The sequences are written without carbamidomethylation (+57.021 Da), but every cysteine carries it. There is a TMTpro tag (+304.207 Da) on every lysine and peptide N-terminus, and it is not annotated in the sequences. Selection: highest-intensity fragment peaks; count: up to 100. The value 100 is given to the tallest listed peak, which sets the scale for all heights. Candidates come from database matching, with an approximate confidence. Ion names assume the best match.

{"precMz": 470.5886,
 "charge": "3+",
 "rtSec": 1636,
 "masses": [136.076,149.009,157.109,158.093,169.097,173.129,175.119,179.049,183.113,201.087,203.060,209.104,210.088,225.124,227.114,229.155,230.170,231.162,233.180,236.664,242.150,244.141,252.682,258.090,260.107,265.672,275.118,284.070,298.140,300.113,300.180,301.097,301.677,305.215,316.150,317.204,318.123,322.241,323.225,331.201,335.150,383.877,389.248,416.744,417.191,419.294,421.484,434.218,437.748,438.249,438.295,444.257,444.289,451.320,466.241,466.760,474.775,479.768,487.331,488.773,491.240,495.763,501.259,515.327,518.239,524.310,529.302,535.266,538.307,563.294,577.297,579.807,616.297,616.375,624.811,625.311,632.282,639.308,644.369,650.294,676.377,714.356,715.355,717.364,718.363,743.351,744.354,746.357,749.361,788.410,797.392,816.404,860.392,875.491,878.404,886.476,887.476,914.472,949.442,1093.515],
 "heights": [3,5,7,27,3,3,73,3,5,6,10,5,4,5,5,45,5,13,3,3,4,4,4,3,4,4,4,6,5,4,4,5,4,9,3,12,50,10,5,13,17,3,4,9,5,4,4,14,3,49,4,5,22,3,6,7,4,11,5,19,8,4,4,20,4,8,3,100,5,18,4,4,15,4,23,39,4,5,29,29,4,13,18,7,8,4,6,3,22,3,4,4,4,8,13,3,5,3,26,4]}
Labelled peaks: y1-H2O+ at 157.109, y1-NH3+ at 158.093, y1+ at 175.119, internal AE at 201.087, b1++ at 231.162, internal VC at 260.107, internal VDT-H2O at 298.140, cleaved tag at 305.215, internal VDT at 316.150, y2-NH3+ at 318.123, b3++ at 331.201, y2+ at 335.150, y3-NH3+ at 417.191, y3+ at 434.218, b5++ at 438.249, b6-H2O++ at 479.768, b6++ at 488.773, b2-NH3+ at 515.327, y4-NH3+ at 518.239, b7-H2O++ at 529.302, y4+ at 535.266, b7++ at 538.307, y5-H2O+ at 632.282, b3-NH3+ at 644.369, y5+ at 650.294, y6+ at 749.361, y7-H2O+ at 860.392, b5+ at 875.491, y7+ at 878.404, y8+ at 949.442
Match: RAEVDTVCR (99%)
Mods: only the fixed ones; Calculated monoisotopic mass: 1408.7417 Da; Bond coverage: 8 of 8; Measured neutral mass: 1408.744 Da; Residues the ladder does not order: none

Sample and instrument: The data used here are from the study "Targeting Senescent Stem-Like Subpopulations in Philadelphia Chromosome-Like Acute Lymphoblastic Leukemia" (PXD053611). The sample was sourced from Mus musculus. Recorded for this sample: run type: fraction series; material: leukemia cells from xenograft; health: CRLF2-rearranged Ph-like B-cell acute lymphoblastic leukemia; treatment: ruxolitinib in vivo; extract: TiO2 phosphopeptide enrichment; mixed channels: ruxolitinib 0, 3, 7, 28, 56 days in two xenograft models; fraction: 18. enzyme=trypsin. Tandem mass spectra were obtained on Q Exactive HF by means of HCD fragmentation.